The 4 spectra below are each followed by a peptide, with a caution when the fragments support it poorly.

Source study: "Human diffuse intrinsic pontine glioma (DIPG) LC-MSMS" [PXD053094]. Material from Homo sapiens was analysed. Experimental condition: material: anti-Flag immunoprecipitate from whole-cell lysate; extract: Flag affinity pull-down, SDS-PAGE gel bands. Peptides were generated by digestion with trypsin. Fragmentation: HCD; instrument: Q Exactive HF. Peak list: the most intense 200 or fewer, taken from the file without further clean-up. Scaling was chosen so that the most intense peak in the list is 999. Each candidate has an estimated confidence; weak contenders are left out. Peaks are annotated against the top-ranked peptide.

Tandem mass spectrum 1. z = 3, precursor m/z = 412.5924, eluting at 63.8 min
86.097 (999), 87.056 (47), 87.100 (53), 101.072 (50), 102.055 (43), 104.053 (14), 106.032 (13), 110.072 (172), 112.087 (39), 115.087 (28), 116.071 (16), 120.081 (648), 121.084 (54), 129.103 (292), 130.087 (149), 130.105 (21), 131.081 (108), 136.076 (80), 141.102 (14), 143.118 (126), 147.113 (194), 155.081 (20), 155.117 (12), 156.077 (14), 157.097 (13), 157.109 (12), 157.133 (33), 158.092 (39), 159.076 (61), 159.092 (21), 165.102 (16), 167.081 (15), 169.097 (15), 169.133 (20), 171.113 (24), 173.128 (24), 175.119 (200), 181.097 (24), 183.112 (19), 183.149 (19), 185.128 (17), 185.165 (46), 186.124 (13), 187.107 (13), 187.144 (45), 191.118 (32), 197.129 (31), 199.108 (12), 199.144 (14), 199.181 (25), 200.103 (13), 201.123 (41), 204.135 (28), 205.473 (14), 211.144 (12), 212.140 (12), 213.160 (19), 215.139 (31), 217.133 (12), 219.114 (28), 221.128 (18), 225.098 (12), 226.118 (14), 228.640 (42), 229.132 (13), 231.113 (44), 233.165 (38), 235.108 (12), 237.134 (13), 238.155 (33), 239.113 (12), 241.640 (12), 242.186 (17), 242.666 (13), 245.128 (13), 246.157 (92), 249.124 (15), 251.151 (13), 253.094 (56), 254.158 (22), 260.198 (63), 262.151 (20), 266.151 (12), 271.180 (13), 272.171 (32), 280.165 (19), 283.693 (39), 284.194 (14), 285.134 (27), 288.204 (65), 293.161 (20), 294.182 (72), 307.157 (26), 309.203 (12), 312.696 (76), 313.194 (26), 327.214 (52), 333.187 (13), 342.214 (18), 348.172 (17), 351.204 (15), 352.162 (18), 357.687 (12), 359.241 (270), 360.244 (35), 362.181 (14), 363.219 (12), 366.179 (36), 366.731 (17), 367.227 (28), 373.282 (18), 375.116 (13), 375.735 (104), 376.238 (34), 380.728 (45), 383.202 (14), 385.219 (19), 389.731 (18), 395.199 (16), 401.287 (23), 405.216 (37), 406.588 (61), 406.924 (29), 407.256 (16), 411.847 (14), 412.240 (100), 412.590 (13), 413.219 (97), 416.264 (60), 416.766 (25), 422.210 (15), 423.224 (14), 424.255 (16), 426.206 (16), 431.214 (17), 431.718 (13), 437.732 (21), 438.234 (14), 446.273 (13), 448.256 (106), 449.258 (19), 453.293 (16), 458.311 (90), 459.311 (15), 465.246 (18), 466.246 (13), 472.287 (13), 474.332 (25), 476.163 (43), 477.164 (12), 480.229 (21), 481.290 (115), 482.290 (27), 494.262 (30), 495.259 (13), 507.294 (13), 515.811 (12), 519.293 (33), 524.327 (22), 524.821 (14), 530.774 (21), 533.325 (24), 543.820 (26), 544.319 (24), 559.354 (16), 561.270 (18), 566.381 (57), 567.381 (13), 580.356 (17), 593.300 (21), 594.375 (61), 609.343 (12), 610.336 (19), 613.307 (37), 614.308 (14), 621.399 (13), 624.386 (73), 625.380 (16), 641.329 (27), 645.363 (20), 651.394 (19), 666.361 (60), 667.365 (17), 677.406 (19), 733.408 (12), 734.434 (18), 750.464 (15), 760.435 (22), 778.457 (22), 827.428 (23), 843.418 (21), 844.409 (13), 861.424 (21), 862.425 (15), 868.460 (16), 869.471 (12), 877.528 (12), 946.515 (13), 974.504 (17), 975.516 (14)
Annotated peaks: 175.119 y1, 246.157 y2, 359.241 y3, 458.311 y4, 271.180 y5(2+), 533.325 y10(2+), 171.113 b2, 327.214 b3, 481.290 b5, 594.375 b6, 778.457 b8, 389.731 b8(2+), 877.528 b9, 157.109 y1-H2O, 158.092 y1-NH3, 229.132 y2-NH3, 342.214 y3-NH3, 524.327 y5-NH3, 624.386 y6-H2O, 312.696 y6-H2O(2+), 446.273 y9-H2O(2+), 524.821 y10-NH3(2+), 309.203 b3-H2O, 677.406 b7-H2O, 760.435 b8-H2O, 380.728 b8-H2O(2+), 143.118 a2, 453.293 a5, 566.381 a6, 750.464 a8, 406.588 precursor-H2O(3+), 412.590 precursor(3+), 86.097 Imm-L/I, 112.087 Imm-R-NH3, 87.100 Imm-L/I iso1, 360.244 y3 iso1, 406.924 precursor-H2O(3+) iso1, 407.256 precursor-H2O(3+) iso2, 459.311 y4 iso1, 482.290 b5 iso1, 567.381 a6 iso1
Peptide call: GIRPGLTT[Dehydrated]VLAR - 50%; alternatively GIRPGLT[Dehydrated]TVLAR - 40%
The peaks do not settle the modification site.

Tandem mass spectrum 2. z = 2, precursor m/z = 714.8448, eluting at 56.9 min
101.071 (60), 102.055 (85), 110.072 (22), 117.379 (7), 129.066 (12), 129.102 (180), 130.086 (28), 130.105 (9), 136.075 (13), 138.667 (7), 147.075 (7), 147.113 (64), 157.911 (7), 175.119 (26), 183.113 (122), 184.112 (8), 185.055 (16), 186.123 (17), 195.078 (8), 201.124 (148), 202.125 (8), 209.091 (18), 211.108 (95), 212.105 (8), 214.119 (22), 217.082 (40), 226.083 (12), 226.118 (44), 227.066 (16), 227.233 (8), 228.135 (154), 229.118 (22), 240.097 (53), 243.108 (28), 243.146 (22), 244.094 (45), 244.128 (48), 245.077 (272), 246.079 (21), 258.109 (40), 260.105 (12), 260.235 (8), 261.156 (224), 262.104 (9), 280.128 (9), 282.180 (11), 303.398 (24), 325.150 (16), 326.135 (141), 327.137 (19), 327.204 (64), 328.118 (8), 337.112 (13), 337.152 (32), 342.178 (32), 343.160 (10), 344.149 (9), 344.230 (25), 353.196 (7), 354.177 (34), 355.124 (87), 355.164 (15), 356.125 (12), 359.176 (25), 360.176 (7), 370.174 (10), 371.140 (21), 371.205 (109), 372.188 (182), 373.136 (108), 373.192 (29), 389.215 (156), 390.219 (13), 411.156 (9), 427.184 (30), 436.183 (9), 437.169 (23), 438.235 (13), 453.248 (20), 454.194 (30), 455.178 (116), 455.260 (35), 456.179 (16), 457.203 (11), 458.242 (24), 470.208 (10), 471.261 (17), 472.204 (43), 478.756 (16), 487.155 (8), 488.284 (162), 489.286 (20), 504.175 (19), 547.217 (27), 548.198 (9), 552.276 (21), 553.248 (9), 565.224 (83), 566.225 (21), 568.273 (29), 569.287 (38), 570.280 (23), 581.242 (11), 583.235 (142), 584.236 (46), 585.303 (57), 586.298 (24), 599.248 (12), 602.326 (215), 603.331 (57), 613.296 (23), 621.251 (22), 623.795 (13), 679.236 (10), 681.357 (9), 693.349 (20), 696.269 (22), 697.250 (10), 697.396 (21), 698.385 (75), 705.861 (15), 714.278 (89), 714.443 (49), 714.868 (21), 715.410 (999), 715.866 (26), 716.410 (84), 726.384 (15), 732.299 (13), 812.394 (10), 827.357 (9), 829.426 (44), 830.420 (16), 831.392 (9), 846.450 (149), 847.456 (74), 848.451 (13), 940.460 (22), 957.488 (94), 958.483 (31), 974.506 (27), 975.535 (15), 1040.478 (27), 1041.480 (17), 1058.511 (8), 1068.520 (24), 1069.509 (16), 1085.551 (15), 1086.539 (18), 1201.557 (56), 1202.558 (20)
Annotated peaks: 147.113 y1, 261.156 y2, 389.215 y3, 488.284 y4, 602.326 y5, 846.450 y7, 974.506 y8, 552.276 y9(2+), 229.118 b2, 326.135 b3, 455.178 b4, 583.235 b5, 827.357 b7, 1040.478 b9, 129.102 y1-H2O, 130.086 y1-NH3, 243.146 y2-H2O, 244.128 y2-NH3, 371.205 y3-H2O, 372.188 y3-NH3, 471.261 y4-NH3, 585.303 y5-NH3, 698.385 y6-NH3, 829.426 y7-NH3, 957.488 y8-NH3, 1085.551 y9-H2O, 211.108 b2-H2O, 437.169 b4-H2O, 565.224 b5-H2O, 696.269 b6-H2O, 697.250 b6-NH3, 102.055 a1, 201.124 a2, 427.184 a4, 186.123 NV-CO internal, 214.119 NV internal, 227.066 D[Dehydrated]E internal, 228.135 LN internal, 240.097 EQ-H2O internal, 243.108 QN internal, 258.109 EQ internal, 260.105 QM internal, 327.204 LNV internal, 337.112 D[Dehydrated]EQ-H2O internal, 342.178 NVQ internal, 355.124 D[Dehydrated]EQ internal, 359.176 MLN internal, 373.192 QML internal, 454.194 VD[Dehydrated]EQ internal, 455.260 LNVQ internal, 458.242 MLNV internal, 101.071 Imm-Q, 130.105 y1-H2O iso1, 202.125 a2 iso1, 327.137 b3 iso1, 356.125 D[Dehydrated]EQ internal iso1, 360.176 MLN internal iso1, 390.219 y3 iso1, 456.179 b4 iso1, 489.286 y4 iso1, 566.225 b5-H2O iso1, 584.236 b5 iso1, 603.331 y5 iso1, 847.456 y7 iso1, 958.483 y8-NH3 iso1, 1041.480 b9 iso1
Peptide call: EVD[Dehydrated]EQMLNVQNK - 45%; alternatively EVDE[Dehydrated]QMLNVQNK - 40%; alternatively another sequence or form - 15%
The peaks do not settle the modification site.

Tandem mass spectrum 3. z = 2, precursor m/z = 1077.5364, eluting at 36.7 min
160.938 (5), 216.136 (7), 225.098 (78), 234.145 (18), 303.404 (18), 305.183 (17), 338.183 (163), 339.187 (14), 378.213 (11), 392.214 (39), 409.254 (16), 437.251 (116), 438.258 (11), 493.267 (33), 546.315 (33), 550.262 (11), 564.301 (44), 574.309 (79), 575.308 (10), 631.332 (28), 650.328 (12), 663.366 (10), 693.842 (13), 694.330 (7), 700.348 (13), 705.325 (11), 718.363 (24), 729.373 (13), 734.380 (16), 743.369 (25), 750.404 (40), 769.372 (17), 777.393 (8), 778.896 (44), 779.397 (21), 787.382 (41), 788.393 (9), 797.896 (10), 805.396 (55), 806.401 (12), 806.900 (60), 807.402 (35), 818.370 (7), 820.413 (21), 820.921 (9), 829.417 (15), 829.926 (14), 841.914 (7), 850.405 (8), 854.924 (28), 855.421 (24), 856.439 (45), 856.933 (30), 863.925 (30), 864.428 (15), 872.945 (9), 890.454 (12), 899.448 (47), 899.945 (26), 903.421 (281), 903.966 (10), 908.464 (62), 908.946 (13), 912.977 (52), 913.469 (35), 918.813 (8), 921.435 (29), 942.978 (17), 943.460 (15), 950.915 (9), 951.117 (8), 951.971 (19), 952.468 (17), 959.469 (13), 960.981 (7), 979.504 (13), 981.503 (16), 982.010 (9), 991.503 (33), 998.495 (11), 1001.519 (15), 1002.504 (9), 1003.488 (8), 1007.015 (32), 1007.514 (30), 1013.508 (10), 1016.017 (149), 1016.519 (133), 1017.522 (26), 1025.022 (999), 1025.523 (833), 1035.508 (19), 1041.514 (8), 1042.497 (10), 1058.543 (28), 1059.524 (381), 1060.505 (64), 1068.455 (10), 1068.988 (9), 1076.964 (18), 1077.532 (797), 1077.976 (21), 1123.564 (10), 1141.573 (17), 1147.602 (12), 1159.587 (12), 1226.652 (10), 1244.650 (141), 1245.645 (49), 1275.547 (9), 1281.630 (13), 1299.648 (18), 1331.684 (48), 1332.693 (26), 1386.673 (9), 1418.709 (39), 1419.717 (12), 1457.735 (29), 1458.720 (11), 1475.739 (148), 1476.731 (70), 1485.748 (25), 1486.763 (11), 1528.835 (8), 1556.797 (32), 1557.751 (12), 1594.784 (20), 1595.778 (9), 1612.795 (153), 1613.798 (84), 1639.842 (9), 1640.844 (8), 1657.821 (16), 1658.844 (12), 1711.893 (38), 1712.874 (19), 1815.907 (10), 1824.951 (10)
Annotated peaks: none
Peptide call: unidentified

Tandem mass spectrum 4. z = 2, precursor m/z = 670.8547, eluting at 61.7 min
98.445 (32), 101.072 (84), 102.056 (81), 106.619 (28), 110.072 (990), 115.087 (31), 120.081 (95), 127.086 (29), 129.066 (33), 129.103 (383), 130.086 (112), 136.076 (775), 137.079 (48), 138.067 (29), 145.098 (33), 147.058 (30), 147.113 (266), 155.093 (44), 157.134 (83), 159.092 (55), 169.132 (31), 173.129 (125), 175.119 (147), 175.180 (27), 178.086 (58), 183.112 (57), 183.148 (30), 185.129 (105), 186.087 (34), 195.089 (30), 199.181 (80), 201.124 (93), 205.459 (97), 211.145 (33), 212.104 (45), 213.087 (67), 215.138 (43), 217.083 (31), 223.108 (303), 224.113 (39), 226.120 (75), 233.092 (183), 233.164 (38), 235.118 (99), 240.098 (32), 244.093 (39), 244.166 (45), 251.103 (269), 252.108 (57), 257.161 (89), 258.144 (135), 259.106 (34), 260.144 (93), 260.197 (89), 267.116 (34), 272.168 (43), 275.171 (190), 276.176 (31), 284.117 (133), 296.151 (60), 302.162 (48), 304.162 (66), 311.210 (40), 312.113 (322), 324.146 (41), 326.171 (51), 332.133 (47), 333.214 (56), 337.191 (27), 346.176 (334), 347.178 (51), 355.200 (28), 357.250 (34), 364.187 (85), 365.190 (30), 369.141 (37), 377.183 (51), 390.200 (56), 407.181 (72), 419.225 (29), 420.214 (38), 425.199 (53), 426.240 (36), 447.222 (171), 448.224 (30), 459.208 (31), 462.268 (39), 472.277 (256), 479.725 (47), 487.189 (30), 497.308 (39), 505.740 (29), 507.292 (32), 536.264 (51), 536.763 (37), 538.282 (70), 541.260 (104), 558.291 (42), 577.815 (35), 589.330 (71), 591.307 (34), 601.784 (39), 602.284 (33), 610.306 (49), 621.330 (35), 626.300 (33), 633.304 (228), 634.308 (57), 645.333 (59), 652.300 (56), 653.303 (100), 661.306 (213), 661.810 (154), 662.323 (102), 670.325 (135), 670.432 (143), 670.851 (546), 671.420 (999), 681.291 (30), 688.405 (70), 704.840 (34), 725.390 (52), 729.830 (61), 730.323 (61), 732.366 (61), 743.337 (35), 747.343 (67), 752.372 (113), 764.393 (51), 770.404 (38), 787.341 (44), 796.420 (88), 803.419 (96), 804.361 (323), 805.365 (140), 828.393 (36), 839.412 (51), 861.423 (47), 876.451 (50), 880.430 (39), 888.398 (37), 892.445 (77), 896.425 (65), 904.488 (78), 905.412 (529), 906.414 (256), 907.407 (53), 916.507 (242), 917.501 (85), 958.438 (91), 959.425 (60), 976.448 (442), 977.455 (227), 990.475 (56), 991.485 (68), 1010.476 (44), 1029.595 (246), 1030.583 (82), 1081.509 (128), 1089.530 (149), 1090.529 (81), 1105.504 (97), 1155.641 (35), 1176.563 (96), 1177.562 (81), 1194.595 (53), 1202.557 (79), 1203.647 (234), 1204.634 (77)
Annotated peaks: 147.113 y1, 260.197 y2, 589.330 y6, 688.405 y7, 803.419 y8, 916.507 y9, 1029.595 y10, 1203.647 y11, 312.113 b2, 425.199 b3, 538.282 b4, 653.303 b5, 752.372 b6, 839.412 b7, 420.214 b7(2+), 896.425 b8, 1010.476 b9, 505.740 b9(2+), 1081.509 b10, 541.260 b10(2+), 1194.595 b11, 129.103 y1-H2O, 130.086 y1-NH3, 407.181 b3-H2O, 284.117 a2, 670.851 precursor(2+), 259.106 SGN internal, 110.072 Imm-H
Peptide call: HC[Propionamide]ILDVSGNAIK - 90%
Chemical formula: C57H97N17O18S; Mass error: +2.3 ppm; Explained intensity: 27%; Order taken from the database: none